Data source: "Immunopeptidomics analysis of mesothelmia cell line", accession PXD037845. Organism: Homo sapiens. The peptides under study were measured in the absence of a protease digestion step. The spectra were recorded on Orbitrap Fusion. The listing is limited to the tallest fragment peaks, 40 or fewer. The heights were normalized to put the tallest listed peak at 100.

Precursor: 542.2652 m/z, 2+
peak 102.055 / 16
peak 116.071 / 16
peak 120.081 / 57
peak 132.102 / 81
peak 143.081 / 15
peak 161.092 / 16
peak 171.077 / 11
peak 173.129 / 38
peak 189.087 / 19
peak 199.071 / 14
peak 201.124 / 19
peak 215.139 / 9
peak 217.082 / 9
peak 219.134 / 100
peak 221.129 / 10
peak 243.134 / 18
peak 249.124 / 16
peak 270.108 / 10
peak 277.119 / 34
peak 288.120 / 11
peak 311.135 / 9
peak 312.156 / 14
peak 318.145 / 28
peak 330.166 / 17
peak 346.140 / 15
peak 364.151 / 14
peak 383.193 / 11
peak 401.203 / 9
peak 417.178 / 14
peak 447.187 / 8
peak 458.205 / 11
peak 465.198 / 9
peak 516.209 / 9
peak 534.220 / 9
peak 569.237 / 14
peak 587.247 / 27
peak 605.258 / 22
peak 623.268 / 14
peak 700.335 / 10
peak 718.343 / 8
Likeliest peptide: STFESALESL
Confidence: 99%
Modified residues: none
Elemental formula: C47H74N10O19
Calculated monoisotopic mass: 1082.5132 Da
Share of listed intensity explained: 76%
Bonds covered: 5 of 9
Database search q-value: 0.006
Species: Homo sapiens
Residues the ladder does not order: S1-T2, F3-E4, S5-A6, L7-E8
Peak assignments:
peak 102.055 / 16 (immonium E)
peak 116.071 / 16 (unknown)
peak 120.081 / 57 (immonium F)
peak 132.102 / 81 (y1)
peak 143.081 / 15 (unknown)
peak 161.092 / 16 (a2)
peak 171.077 / 11 (b2-H2O)
peak 173.129 / 38 (unknown)
peak 189.087 / 19 (b2)
peak 199.071 / 14 (internal-ES-H2O)
peak 201.124 / 19 (y2-H2O)
peak 215.139 / 9 (internal-LE-CO)
peak 217.082 / 9 (internal-ES)
peak 219.134 / 100 (y2)
peak 221.129 / 10 (internal-TF-CO)
peak 243.134 / 18 (internal-LE)
peak 249.124 / 16 (internal-TF)
peak 270.108 / 10 (internal-ESA-H2O)
peak 277.119 / 34 (internal-FE)
peak 288.120 / 11 (internal-ESA)
peak 311.135 / 9 (unknown)
peak 312.156 / 14 (unknown)
peak 318.145 / 28 (b3-H2O)
peak 330.166 / 17 (y3-H2O)
peak 346.140 / 15 (internal-FES-H2O)
peak 364.151 / 14 (internal-FES)
peak 383.193 / 11 (unknown)
peak 401.203 / 9 (internal-ESAL)
peak 417.178 / 14 (unknown)
peak 447.187 / 8 (b4-H2O)
peak 458.205 / 11 (unknown)
peak 465.198 / 9 (b4)
peak 516.209 / 9 (unknown)
peak 534.220 / 9 (b5-H2O)
peak 569.237 / 14 (unknown)
peak 587.247 / 27 (unknown)
peak 605.258 / 22 (b6-H2O)
peak 623.268 / 14 (b6)
peak 700.335 / 10 (unknown)
peak 718.343 / 8 (b7-H2O)